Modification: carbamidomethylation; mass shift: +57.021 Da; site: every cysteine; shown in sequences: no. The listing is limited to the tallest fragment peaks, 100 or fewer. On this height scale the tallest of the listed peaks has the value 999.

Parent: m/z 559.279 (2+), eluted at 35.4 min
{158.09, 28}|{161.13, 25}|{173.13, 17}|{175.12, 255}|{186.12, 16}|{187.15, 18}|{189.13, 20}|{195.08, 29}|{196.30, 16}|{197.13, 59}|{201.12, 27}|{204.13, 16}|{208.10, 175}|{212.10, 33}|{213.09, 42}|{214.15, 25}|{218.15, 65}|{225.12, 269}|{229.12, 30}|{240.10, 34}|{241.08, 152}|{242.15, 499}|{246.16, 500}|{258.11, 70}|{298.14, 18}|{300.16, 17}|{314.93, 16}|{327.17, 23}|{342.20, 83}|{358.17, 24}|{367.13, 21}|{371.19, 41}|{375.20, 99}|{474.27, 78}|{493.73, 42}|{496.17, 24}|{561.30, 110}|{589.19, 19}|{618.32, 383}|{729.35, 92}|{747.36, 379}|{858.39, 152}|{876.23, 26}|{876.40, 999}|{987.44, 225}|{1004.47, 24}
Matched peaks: 175.12 y1 +R | 246.16 y2 +A | 375.20 y3 +E | 474.27 y4 +V | 561.30 y5 +S | 618.32 y6 +G | 747.36 y7 +E | 876.40 y8 +E | 1004.47 y9 +Q | 242.15 b2 +LQ | 371.19 b3 +E | 158.09 y1-NH3 | 358.17 y3-NH3 | 729.35 y7-H2O | 858.39 y8-H2O | 987.44 y9-NH3 | 493.73 y9-H2O(2+) | 225.12 b2-NH3 | 214.15 a2 | 201.12 int VE-CO | 229.12 int VE | 240.10 int QE-H2O | 258.11 int QE
Best hit: LQEEGSVEAR
Match confidence: almost certain
Lower-ranked matches: none in contention
Molecular formula: C45H76N14O19 | Calculated mass: 1116.5411 Da | Intensity explained: 82% | Backbone bonds with an ion: 9 of 9 | Protein: Coiled-coil domain-containing protein 124 (Ccdc124, Q9D8X2) | Protein positions: 131-140

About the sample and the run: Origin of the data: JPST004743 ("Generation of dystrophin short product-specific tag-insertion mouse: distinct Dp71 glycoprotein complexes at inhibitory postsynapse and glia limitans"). The sample comes from Mus musculus. Digestion was done with trypsin. The mass spectrometer used was Q Exactive, with HCD as the fragmentation method.